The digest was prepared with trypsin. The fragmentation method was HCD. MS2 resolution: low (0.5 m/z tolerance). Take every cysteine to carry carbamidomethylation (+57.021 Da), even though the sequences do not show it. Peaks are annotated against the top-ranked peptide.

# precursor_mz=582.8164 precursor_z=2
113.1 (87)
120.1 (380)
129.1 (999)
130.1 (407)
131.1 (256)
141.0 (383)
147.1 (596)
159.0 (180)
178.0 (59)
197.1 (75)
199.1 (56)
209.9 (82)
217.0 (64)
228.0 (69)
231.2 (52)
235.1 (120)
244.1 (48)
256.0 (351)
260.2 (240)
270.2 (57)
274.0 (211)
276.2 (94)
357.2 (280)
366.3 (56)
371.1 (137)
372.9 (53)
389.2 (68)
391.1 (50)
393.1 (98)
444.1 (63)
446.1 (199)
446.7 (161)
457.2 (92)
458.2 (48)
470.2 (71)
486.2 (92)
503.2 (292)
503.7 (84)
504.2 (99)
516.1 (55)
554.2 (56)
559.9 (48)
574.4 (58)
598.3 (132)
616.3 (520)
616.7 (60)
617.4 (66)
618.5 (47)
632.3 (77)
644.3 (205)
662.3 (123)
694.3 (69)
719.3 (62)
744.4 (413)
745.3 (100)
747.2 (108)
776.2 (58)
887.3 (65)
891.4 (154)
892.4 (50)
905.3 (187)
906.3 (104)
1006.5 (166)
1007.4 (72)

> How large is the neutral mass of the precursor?
1163.618 Da, where the mass equals 2 times (m/z − 1.00728).

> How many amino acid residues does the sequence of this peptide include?
It contains 10 residues.

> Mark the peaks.
| m/z | ion |
|---|---|
| 147.1 | y1 +K |
| 260.2 | y2 +L |
| 389.2 | y3 +E |
| 503.2 | y4 +N |
| 616.3 | y5 +L |
| 744.4 | y6 +K |
| 372.9 | y6^2 |
| 891.4 | y7 +F |
| 446.1 | y7^2 |
| 1006.5 | y8 +D |
| 503.7 | y8^2 |
| 554.2 | y9^2 +T |
| 159.0 | b2 +GT |
| 274.0 | b3 +D |
| 662.3 | b6 +FKL |
| 776.2 | b7 +N |
| 905.3 | b8 +E |
| 129.1 | y1-H2O |
| 371.1 | y3-H2O |
| 486.2 | y4-NH3 |
| 598.3 | y5-H2O |
| 141.0 | b2-H2O |
| 256.0 | b3-H2O |
| 644.3 | b6-H2O |
| 887.3 | b8-H2O |
| 393.1 | a4 |
| 120.1 | immonium F |
| 745.3 | y6 M+1 |
| 892.4 | y7 M+1 |
| 906.3 | b8 M+1 |
| 1007.4 | y8 M+1 |

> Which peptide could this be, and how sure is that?
GTDFKLNELK (prob. 99%)

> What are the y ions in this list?
y1, y2, y3, y4, y5, y6, y7, y8 and y9.